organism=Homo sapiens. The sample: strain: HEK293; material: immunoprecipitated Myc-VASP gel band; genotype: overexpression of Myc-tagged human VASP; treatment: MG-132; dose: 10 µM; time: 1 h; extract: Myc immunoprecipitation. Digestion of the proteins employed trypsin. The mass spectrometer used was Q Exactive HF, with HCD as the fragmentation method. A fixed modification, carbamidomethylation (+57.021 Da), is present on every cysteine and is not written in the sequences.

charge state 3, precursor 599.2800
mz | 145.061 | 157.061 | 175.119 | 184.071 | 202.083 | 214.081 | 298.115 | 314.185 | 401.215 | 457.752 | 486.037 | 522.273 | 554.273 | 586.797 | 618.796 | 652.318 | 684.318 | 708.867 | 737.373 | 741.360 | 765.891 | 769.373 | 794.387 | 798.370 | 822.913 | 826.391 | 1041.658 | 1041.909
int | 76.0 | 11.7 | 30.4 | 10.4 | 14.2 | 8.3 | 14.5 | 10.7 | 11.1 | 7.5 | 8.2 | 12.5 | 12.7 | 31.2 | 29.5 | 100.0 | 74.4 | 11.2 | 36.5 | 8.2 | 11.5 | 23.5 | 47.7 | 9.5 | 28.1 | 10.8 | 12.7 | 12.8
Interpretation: SGGGGLMEEM(+15.99)NAMLARR (confidence 50%); SGGGGLMEEMNAM(+15.99)LARR (confidence 40%)
Localization is not certain.
Species: Homo sapiens
Observed mass: 1794.818 Da
Fragment matches under the best match: b(2) 145.061, y(1) 175.119, b(3)-H2O 184.071, b(3) 202.083, b(5)-H2O 298.115, y(9)-CH4SO++ 522.273, y(9)++ 554.273, y(10)-CH4SO++ 586.797, y(10)++ 618.796, y(11)-CH4SO++ 652.318, y(11)++ 684.318, y(13)-CH4SO++ 737.373, y(13)++ 769.373, y(15)-CH4SO++ 794.387, y(15)++ 826.391